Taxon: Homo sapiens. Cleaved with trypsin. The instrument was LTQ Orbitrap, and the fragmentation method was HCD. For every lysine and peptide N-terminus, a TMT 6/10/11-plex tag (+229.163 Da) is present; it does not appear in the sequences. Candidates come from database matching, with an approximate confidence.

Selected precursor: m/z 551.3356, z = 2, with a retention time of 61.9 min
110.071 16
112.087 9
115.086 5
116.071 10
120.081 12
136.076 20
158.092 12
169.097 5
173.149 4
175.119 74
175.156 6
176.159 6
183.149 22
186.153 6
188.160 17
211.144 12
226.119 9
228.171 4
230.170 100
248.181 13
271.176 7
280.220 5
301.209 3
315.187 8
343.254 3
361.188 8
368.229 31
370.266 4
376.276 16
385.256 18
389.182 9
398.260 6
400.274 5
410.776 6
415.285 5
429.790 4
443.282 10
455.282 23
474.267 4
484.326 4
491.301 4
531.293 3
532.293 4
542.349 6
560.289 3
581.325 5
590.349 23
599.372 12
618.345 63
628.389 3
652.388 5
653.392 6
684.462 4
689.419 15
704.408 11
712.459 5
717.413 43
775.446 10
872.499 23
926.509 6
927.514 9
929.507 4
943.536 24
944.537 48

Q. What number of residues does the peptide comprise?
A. Residue count: 8.

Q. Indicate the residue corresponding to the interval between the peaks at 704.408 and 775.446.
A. Taking the difference yields 71.038, in agreement with alanine (A), residue mass 71.037.

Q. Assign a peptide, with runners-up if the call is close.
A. PAGYVPIR
ID confidence: very strong
Not ruled out: none

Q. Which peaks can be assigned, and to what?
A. 175.119 y1; 385.256 y3; 484.326 y4; 704.408 y6; 775.446 y7; 398.260 b2; 455.282 b3; 618.345 b4; 717.413 b5; 158.092 y1-NH3; 271.176 y2-NH3; 368.229 y3-NH3; 370.266 a2; 590.349 a4; 689.419 a5; 112.087 immonium R-NH3; 136.076 immonium Y; 230.170 tag ion

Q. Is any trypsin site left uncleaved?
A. None present.